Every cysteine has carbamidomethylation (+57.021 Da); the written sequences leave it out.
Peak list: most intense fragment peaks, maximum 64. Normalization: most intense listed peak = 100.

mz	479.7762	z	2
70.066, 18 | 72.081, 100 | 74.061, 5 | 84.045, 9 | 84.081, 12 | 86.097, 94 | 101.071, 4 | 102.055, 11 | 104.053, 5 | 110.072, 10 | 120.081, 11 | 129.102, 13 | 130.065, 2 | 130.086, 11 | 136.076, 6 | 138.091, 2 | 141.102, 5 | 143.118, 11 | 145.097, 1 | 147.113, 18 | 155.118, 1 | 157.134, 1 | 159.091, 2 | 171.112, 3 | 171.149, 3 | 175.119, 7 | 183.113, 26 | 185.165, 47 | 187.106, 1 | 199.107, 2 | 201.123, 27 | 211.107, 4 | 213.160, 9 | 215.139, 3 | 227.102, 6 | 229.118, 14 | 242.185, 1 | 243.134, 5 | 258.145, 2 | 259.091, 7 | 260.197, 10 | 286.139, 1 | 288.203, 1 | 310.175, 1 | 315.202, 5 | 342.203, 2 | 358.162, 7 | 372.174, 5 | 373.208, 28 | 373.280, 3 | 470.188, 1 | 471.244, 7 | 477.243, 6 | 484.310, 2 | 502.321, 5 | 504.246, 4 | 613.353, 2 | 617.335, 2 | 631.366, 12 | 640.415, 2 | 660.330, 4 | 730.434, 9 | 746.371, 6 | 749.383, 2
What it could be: {"EVVEEIIK": 0.99}
Mods: none
Intensity explained: 60%
Protein's organism: Phaeocystis antarctica
Residues whose order the peaks leave open: E1-V2
Matched peaks: imm V at 72.081, imm E-H2O at 84.045, imm K-NH3 at 84.081, imm L/I at 86.097, a1 at 102.055, y1-H2O at 129.102, y1-NH3 at 130.086, y1 at 147.113, a2 at 201.123, b2-H2O at 211.107, int(EI-CO) at 215.139, b2 at 229.118, y2-H2O at 242.185, int(EI) at 243.134, int(EE) at 259.091, y2 at 260.197, b3-H2O at 310.175, int(VEE) at 358.162, int(EEI) at 372.174, y3 at 373.280, int(VEEI) at 471.244, y4-H2O at 484.310, y4 at 502.321, y5-H2O at 613.353, y5 at 631.366, y6 at 730.434

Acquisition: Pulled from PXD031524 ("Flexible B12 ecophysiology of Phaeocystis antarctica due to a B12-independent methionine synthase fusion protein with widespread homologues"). The sample is from Phaeocystis antarctica. Enzymatic digestion was performed using trypsin. Instrument: Q Exactive.